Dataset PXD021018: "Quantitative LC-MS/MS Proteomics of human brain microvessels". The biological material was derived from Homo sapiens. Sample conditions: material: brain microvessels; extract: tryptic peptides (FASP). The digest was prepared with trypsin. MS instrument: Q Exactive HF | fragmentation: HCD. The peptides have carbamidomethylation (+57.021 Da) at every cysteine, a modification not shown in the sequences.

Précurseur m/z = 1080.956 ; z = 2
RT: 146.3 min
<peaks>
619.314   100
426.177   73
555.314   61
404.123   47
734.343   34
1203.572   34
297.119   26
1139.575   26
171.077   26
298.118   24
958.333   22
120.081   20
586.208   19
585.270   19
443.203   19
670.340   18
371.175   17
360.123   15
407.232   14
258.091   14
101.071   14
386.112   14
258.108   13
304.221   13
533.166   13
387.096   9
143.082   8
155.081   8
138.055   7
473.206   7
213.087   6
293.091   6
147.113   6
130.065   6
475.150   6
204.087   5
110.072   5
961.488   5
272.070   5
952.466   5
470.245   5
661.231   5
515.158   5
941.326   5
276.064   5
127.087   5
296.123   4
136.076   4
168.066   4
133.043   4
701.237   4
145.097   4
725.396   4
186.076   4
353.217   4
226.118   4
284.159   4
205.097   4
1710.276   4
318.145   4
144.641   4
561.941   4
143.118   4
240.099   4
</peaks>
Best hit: (-17.03)-QWQCDQEPCLVDPDM(+15.99)IK, probability 99%
Molecular formula: C91H137N23O32S3
Monoisotopic mass: 2159.8962 Da
Share of listed intensity explained: 65%
Cleavages seen: 9 of 16
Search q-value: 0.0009
Protein: Tubulointerstitial nephritis antigen-like (TINAGL1, Q9GZM7)
Position in protein: 132-148
Protein's organism: Homo sapiens
Measured neutral mass: 2159.897 Da
Order not shown by the fragments: Q1-W2, Q6-E7, P8-V11, P13-D14, M15-I16
Fragment matches: {"immonium Q": 101.071, "immonium C(cam)": 133.043, "y1": 147.113, "b2": 298.118, "int PDM(+15.99)": 360.123, "int PCL": 371.175, "int QCD": 404.123, "y3": 407.232, "b3": 426.177, "int PCLV": 470.245, "int PDM(+15.99)I": 473.206, "int DPDM(+15.99)": 475.150, "int CDQE": 533.166, "y5-CH4SO": 555.314, "int PCLVD": 585.270, "b4": 586.208, "y5": 619.314, "y6-CH4SO": 670.340, "b5": 701.237, "y6": 734.343, "b7": 958.333, "y10-CH4SO": 1139.575, "y10": 1203.572}